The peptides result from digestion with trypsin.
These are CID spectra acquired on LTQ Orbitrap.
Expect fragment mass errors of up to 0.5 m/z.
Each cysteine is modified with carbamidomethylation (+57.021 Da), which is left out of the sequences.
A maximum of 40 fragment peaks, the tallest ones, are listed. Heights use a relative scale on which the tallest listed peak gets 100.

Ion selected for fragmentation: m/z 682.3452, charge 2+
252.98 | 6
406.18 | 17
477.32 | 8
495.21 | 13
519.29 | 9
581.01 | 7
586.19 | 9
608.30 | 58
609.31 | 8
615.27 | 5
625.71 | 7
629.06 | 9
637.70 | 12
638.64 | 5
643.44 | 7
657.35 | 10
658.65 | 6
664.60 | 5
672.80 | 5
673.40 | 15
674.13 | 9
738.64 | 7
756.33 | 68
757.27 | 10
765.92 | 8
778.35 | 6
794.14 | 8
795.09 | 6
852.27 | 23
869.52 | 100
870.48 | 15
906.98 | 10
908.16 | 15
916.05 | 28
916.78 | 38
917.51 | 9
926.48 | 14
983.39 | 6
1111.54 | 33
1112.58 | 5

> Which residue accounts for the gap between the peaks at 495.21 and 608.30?
The gap equals 113.09 and corresponds to leucine or isoleucine (L/I), which has a residue mass of 113.08.

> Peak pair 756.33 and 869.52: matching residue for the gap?
The interval measures 113.19 and matches leucine or isoleucine (L/I), residue mass 113.08.

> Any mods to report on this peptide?
Negative.

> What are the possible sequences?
{"IKDNDAVIGGQYA": "99%"}

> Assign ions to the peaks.
252.98 (y2); 495.21 (y5); 608.30 (y6); 778.35 (y8); 625.71 (y12++); 586.19 (b5); 657.35 (b6); 756.33 (b7); 869.52 (b8); 926.48 (b9); 983.39 (b10); 1111.54 (b11); 477.32 (y5-H2O); 673.40 (parent-H2O++); 609.31 (y6 iso1); 757.27 (b7 iso1); 870.48 (b8 iso1); 1112.58 (b11 iso1)

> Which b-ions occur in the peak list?
b5, b6, b7, b8, b9, b10 and b11.

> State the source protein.
Lipid A export ATP-binding/permease protein MsbA (msbA, A0A136WCI6, Anaerotignum neopropionicum), residues 589 to 601.

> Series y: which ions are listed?
y2, y5, y6, y8 and y12.